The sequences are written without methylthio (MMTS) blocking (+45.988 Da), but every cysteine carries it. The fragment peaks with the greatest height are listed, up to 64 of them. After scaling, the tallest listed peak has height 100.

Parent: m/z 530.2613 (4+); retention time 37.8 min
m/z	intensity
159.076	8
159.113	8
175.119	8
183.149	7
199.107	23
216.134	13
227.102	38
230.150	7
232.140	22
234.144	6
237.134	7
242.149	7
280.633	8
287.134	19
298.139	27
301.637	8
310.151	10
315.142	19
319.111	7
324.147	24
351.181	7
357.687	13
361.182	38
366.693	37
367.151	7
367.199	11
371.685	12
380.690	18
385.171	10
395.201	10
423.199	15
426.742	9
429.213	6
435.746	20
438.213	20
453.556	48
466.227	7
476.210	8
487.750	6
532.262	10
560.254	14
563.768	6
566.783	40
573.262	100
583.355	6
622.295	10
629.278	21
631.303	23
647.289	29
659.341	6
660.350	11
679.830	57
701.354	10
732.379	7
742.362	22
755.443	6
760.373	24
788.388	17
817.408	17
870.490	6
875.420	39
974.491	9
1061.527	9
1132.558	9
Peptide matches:
1. GEHVHSLPEASVSSKPDEGR | 99%
PTMs: none; Chemical formula: C88H140N28O33; Calculated mass: 2117.0138 Da; Precursor error: +1.1 ppm; Bond coverage: 16 of 19; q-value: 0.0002; Species: Homo sapiens; Neutral mass: 2117.016 Da; Stretches of unproven order: G1-V4
Interpreted peaks:
573.262 → y5
679.830 → y13++
453.556 → y13+++
566.783 → y11++
875.420 → y8
361.182 → y3
227.102 → PE internal
647.289 → b6
298.139 → PEA internal
324.147 → b6++
760.373 → b7
631.303 → y12++
199.107 → PE-CO internal
742.362 → b7-H2O
232.140 → y2
629.278 → b6-H2O
438.213 → y8++
287.134 → y5++
315.142 → b6-H2O++
380.690 → b7++
788.388 → y7
423.199 → b4
560.254 → b5
216.134 → SK internal
371.685 → b7-H2O++
532.262 → a5
701.354 → y6
385.171 → PEAS internal
395.201 → a4
1061.527 → y10
1132.558 → y11
974.491 → y9
159.076 → a2
175.119 → y1
280.633 → b5++
476.210 → y4
732.379 → a7
237.134 → HV internal
351.181 → y6++
487.750 → y9++
563.768 → b11-H2O++
429.213 → b8++

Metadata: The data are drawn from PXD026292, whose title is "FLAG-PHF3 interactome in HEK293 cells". Origin (species): Homo sapiens. Experimental condition: strain: HEK293T; material: cells (anti-FLAG immunoprecipitate); time: 48 h after transfection. The peptides result from digestion with trypsin. Instrument: Q Exactive (fragmentation by HCD).